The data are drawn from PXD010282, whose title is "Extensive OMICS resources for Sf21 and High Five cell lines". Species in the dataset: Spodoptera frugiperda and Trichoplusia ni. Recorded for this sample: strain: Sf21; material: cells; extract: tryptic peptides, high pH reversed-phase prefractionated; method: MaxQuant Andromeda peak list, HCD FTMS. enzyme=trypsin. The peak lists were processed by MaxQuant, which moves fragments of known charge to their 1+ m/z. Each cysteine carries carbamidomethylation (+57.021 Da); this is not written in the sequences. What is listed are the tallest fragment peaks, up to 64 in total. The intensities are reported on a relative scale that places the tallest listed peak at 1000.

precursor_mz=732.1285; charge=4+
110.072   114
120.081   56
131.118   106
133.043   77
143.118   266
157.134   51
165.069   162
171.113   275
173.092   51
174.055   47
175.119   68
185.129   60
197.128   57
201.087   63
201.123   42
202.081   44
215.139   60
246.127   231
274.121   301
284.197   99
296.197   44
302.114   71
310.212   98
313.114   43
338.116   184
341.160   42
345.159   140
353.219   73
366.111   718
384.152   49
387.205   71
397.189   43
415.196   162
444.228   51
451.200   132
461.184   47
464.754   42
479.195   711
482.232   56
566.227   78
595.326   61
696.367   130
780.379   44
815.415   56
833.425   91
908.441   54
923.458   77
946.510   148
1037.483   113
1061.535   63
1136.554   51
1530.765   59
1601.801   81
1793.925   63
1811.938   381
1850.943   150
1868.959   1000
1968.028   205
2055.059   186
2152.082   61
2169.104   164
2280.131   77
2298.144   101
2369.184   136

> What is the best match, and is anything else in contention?
AVLCLAENSVGPLATRPDDIHTLYSGR, probability 0.99

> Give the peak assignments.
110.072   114 [immonium H]
120.081   56 [unknown]
131.118   106 [unknown]
133.043   77 [immonium C(cam)]
143.118   266 [a2]
157.134   51 [LA-28 internal]
165.069   162 [unknown]
171.113   275 [b2]
173.092   51 [AT internal]
174.055   47 [unknown]
175.119   68 [y1]
185.129   60 [LA internal]
197.128   57 [TL-18 internal]
201.087   63 [AE internal]
201.123   42 [unknown]
202.081   44 [NS internal]
215.139   60 [TL internal]
246.127   231 [LC-28 internal]
274.121   301 [LC internal]
284.197   99 [b3]
296.197   44 [unknown]
302.114   71 [unknown]
310.212   98 [unknown]
313.114   43 [unknown]
338.116   184 [unknown]
341.160   42 [unknown]
345.159   140 [CLA internal]
353.219   73 [unknown]
366.111   718 [unknown]
384.152   49 [unknown]
387.205   71 [LCL internal]
397.189   43 [unknown]
415.196   162 [unknown]
444.228   51 [b4]
451.200   132 [unknown]
461.184   47 [unknown]
464.754   42 [y8-18^2]
479.195   711 [unknown]
482.232   56 [y4]
566.227   78 [unknown]
595.326   61 [unknown]
696.367   130 [y6]
780.379   44 [unknown]
815.415   56 [unknown]
833.425   91 [y7]
908.441   54 [unknown]
923.458   77 [unknown]
946.510   148 [y8]
1037.483   113 [unknown]
1061.535   63 [y9]
1136.554   51 [unknown]
1530.765   59 [y13]
1601.801   81 [y14]
1793.925   63 [y16-18]
1811.938   381 [y16]
1850.943   150 [y17-18]
1868.959   1000 [y17]
1968.028   205 [y18]
2055.059   186 [y19]
2152.082   61 [y20-17]
2169.104   164 [y20]
2280.131   77 [y21-18]
2298.144   101 [y21]
2369.184   136 [y22]

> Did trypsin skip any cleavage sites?
Missed sites: 0.

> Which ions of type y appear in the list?
y1, y4, y6, y7, y8, y9, y13, y14, y16, y17, y18, y19, y20, y21 and y22.